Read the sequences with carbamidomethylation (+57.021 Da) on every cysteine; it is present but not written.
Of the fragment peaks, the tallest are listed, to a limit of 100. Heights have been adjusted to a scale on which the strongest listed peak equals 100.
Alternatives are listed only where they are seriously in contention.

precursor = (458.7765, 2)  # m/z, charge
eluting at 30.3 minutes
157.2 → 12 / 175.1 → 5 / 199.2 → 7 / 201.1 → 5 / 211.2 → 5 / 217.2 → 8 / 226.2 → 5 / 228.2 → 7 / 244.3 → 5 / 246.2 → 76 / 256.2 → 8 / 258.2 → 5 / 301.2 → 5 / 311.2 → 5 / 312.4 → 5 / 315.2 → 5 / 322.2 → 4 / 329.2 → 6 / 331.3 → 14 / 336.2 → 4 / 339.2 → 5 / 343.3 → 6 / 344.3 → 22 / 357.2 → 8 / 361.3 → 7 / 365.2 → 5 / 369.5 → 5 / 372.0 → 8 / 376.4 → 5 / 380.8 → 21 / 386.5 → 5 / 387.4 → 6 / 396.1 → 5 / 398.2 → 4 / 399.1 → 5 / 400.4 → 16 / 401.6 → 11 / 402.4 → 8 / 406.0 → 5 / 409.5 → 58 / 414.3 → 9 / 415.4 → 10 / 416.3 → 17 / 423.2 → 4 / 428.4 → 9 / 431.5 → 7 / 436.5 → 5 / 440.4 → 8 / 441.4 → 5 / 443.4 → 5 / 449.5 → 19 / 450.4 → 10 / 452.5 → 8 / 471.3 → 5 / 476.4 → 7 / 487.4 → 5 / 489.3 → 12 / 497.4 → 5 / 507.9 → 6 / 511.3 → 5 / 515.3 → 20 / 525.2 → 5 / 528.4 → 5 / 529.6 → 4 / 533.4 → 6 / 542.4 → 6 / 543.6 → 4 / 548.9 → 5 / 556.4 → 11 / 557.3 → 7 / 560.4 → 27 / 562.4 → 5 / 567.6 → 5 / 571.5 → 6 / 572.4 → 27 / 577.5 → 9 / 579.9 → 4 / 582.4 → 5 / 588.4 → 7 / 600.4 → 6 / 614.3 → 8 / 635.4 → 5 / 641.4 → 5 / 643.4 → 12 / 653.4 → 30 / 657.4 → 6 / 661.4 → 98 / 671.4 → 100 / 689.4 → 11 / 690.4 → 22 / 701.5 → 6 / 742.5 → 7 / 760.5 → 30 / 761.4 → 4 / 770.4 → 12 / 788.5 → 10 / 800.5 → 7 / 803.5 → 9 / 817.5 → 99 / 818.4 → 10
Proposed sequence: VGVTAKDVK
Confidence: 0.99
Modified residues: none
Elemental formula: C40H73N11O13
Monoisotopic mass: 915.5389 Da
Precursor error: -0.5 ppm
Matched intensity: 55%
Protein match: Malate dehydrogenase (MDH1, A0A6J0UFW8)
Organism: Pogona vitticeps
Peak annotations:
* 157.2 = b2
* 246.2 = y2
* 256.2 = b3
* 331.3 = y6^2
* 339.2 = b4-18
* 343.3 = y3-18
* 357.2 = b4
* 361.3 = y3
* 380.8 = y7^2
* 409.5 = y8^2
* 428.4 = b5
* 471.3 = y4-18
* 489.3 = y4
* 556.4 = b6
* 560.4 = y5
* 643.4 = y6-18 or a7
* 653.4 = b7-18
* 661.4 = y6
* 671.4 = b7
* 760.5 = y7
* 761.4 = y7 isotope
* 770.4 = b8
* 800.5 = y8-17
* 817.5 = y8
* 818.4 = y8 isotope

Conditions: This one is from Pogona vitticeps. The study profiles transcriptome and proteome changes across the hibernation season in a reptile, the central bearded dragon. Brain, heart and skeletal muscle were taken from three male animals per time point; proteomics compared late hibernation with 2 months post-arousal using label-free quantification. Digestion of the proteins employed trypsin. Run on Orbitrap Fusion Lumos. Fragment m/z values are accurate only to about 0.5.